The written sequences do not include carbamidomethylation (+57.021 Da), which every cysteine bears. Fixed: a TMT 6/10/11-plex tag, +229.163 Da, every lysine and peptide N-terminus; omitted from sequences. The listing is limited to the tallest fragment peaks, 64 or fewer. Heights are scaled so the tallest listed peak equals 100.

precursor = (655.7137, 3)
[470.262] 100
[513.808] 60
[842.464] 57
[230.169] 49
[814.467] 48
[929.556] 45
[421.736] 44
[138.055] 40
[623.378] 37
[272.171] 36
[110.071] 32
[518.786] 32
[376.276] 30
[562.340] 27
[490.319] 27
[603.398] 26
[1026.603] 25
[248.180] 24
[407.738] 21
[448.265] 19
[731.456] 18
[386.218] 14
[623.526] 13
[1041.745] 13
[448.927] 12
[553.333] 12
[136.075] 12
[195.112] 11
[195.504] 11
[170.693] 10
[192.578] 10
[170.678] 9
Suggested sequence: RPSNSAPPPTQLNK, probability 0.99
Calculated mass: 1964.1209 Da; Error: -0.8 ppm; Bonds covered: 8 of 13; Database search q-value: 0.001; From protein: Serine/threonine protein phosphatase 2A regulatory subunit (PPP2R5D, A0A8V0Z7F0); Organism: Gallus gallus; Residues whose order the peaks leave open: R1-S5, P9-T10
Assignments: 195.112 (internal PP), 230.169 (intact tag), 376.276 (y1), 386.218 (b5²⁺), 421.736 (b6²⁺), 470.262 (b7²⁺), 490.319 (y2), 513.808 (y7²⁺), 518.786 (b8²⁺), 553.333 (b3-NH3), 562.340 (y8²⁺), 603.398 (y3), 731.456 (y4), 814.467 (a6), 842.464 (b6), 929.556 (y6), 1026.603 (y7)

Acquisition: Source species: Gallus gallus. Conditions of this sample: strain: specific-pathogen-free chicken; material: bursa of Fabricius; fraction: 8. Peptides were generated by digestion with trypsin. Fragmentation: HCD; instrument: Q Exactive Plus.